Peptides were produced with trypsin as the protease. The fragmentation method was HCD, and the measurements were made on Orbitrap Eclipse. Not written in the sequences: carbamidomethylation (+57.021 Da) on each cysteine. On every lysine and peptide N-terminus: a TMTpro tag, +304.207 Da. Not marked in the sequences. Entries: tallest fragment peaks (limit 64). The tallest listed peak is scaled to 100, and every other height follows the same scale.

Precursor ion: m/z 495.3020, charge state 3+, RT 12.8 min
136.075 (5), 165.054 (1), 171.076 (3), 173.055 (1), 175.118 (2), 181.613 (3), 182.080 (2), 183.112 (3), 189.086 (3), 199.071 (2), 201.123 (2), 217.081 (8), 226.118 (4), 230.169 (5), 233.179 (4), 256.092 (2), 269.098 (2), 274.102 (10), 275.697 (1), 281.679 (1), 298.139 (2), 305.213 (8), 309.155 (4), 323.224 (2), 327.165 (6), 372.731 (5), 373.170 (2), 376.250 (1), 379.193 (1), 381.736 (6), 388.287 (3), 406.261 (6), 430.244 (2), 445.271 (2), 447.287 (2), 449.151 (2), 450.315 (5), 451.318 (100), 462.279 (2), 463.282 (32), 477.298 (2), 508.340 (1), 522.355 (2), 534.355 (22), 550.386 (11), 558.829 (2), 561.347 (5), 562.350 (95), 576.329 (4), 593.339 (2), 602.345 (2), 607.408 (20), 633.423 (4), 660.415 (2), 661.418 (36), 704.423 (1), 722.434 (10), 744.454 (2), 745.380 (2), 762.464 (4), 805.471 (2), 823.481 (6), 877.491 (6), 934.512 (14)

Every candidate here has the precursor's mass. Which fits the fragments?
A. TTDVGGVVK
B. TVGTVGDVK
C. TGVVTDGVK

Answer: C
Compare the matched b and y ions: 5 for A, 8 for B and 13 for C.

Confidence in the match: 99%
Assigned peaks:
ion	m/z
y1	451.318
y2	550.386
y2²⁺	275.697
y3	607.408
y4	722.434
y5	823.481
b1	406.261
b2	463.282
b3	562.350
b4	661.418
b5	762.464
b6	877.491
b7	934.512
y4-H2O	704.423
y5-H2O	805.471
b2-H2O	445.271
b5-H2O	744.454
a3	534.355
a4	633.423
int. DG	173.055
int. VT-H2O	183.112
int. TD-CO	189.086
int. TD-H2O	199.071
int. VT	201.123
int. TD	217.081
int. TDG-H2O	256.092
int. TDG	274.102
int. VTDG	373.170
whole tag	305.213